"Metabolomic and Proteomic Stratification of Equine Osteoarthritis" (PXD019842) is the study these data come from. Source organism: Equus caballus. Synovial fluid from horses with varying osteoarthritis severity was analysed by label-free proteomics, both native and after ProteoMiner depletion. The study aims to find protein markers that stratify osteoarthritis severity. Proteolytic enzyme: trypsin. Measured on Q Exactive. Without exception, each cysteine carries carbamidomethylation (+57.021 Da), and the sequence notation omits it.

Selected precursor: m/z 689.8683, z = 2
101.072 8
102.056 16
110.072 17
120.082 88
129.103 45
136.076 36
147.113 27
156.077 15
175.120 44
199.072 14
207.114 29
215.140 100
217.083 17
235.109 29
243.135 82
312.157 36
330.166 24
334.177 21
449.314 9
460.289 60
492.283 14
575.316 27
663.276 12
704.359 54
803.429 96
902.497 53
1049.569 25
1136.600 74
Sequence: IESFVVEDIATR (high)
Mods: none; Monoisotopic mass: 1377.7140 Da; Precursor error: +5.8 ppm; Explained intensity: 83%; Bond coverage: 8 of 11; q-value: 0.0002; Taxon: Equus caballus
Ions assigned: 102.06 [imm. E] | 120.08 [imm. F] | 175.12 [y1] | 199.07 [internal-ES-H2O] | 207.11 [internal-SF-CO] | 215.14 [a2] | 217.08 [internal-ES] | 235.11 [internal-SF] | 243.14 [b2] | 312.16 [b3-H2O] | 330.17 [b3] | 334.18 [internal-SFV] | 460.29 [y4] | 575.32 [y5] | 704.36 [y6] | 803.43 [y7] | 902.50 [y8] | 1049.57 [y9] | 1136.60 [y10]